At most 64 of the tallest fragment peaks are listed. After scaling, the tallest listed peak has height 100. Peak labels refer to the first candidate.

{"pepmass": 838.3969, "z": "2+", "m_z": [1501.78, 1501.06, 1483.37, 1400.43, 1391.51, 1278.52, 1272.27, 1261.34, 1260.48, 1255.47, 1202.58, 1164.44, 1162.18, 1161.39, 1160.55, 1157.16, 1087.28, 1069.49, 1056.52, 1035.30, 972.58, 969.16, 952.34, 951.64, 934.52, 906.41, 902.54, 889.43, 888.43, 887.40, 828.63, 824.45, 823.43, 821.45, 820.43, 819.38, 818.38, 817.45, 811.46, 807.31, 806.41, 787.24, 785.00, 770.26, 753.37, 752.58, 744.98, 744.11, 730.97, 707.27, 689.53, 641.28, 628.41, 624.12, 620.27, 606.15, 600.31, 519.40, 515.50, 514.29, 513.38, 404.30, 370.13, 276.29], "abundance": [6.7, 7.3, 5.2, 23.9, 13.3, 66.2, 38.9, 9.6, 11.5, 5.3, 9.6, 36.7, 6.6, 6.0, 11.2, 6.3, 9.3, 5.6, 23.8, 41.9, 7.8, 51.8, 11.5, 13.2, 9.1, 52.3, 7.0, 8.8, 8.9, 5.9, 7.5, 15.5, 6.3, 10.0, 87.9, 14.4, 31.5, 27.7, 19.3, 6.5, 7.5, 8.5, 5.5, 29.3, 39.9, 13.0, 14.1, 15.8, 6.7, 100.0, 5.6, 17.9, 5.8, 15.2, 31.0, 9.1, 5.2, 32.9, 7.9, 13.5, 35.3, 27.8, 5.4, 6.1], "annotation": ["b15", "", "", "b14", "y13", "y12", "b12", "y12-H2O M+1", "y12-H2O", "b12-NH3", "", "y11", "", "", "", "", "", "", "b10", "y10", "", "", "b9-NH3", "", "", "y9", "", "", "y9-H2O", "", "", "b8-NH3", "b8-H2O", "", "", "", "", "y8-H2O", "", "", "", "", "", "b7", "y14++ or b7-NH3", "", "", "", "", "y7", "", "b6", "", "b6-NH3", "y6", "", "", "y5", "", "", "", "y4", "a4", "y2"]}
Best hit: GININEEAQSTDGATR, 99%
Chemical formula: C66H110N22O29; Calculated mass: 1674.7809 Da; Explained intensity: 58%; Bonds covered: 11 of 15; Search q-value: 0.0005; Taxon: Oryza sativa; Measured neutral mass: 1674.779 Da; Order not fixed by the main ion series: G1-N3, A8-Q9, G13-A14

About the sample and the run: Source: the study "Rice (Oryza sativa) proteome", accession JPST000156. The sample was taken from Oryza sativa. The protease here was trypsin. Acquisition instrument: LTQ Orbitrap. Fragment m/z values are accurate only to about 0.5.